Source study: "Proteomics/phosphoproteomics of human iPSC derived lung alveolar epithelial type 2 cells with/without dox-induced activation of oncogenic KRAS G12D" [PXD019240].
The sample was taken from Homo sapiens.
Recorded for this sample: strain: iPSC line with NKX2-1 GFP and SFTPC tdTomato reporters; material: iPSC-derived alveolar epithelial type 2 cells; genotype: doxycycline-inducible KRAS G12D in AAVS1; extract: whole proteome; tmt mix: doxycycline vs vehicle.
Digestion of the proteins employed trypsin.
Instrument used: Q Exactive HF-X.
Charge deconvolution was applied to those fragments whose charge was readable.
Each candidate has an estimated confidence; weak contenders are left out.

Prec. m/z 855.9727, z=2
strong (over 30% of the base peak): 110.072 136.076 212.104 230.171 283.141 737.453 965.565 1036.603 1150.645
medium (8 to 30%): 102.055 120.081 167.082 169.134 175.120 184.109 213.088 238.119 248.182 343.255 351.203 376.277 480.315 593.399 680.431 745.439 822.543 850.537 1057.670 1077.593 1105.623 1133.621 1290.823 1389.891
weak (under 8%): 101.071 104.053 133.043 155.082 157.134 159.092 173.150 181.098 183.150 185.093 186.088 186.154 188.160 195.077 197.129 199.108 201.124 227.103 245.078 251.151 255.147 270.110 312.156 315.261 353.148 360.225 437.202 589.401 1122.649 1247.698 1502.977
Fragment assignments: 343.255 b(1) +[+229.1629]-L, 480.315 b(2) +H, 593.399 b(3) +L, 680.431 b(4) +S, 737.453 b(5) +G, 850.537 b(6) +I, 965.565 b(7) +D, 1036.603 b(8) +A, 1150.645 b(9) +N, 1247.698 b(10) +P, 1133.621 b(9)-NH3, 315.261 a(1), 822.543 a(6), 1122.649 a(9), 283.141 int. ANP, 110.072 immonium H, 120.081 immonium F, 230.171 intact tag
Top candidate: [+229.1629]-LHLSGIDANPNALF (high)
Modified residues: a TMT 6/10/11-plex tag on the N-terminus
Molecular formula: C75[13C]4H124N19[15N]O22
Matched intensity: 53%
Cleavages seen: 10 of 13
Taxon: Homo sapiens
Precursor neutral mass: 1709.931 Da
Specificity: one end was not made by the enzyme
Order taken from the database: N11-F14